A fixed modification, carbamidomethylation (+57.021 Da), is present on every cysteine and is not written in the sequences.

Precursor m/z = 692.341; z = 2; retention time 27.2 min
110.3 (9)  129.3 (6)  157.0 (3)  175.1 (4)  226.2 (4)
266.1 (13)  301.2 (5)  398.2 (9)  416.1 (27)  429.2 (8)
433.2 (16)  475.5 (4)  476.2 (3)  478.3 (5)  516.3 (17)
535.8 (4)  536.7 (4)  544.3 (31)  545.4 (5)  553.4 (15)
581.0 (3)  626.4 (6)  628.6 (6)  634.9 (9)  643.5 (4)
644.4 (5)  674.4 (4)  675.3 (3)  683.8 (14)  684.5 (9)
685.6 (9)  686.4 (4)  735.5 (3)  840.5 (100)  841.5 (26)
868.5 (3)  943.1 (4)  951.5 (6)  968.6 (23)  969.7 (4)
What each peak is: 110.3 [H immonium] | 175.1 [y1] | 398.2 [b3-H2O] | 416.1 [b3] | 516.3 [y5] | 544.3 [b4] | 545.4 [b4 M+1] | 553.4 [y10++] | 634.9 [y11++] | 644.4 [y6] | 840.5 [y8] | 841.5 [y8 M+1] | 868.5 [b7] | 951.5 [y9-NH3] | 968.6 [y9] | 969.7 [y9 M+1]
Suggested sequence: DYHQPVQGNLGR
Assignment confidence: almost certain
Modifications: none; Molecular formula: C59H90N20O19; Explained intensity: 67%; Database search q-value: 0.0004; Taxon: Methylorubrum extorquens; Order not shown by the fragments: P5-V6, G8-G11

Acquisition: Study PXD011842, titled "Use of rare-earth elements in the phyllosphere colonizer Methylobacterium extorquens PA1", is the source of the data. The sample was obtained from Methylorubrum extorquens PA1. Recorded for this sample: strain: PA1; material: bacterial cells. The digestion used trypsin. Peptides were fragmented with HCD and the spectra were recorded on Orbitrap Fusion. Expect fragment mass errors of up to 0.5 m/z.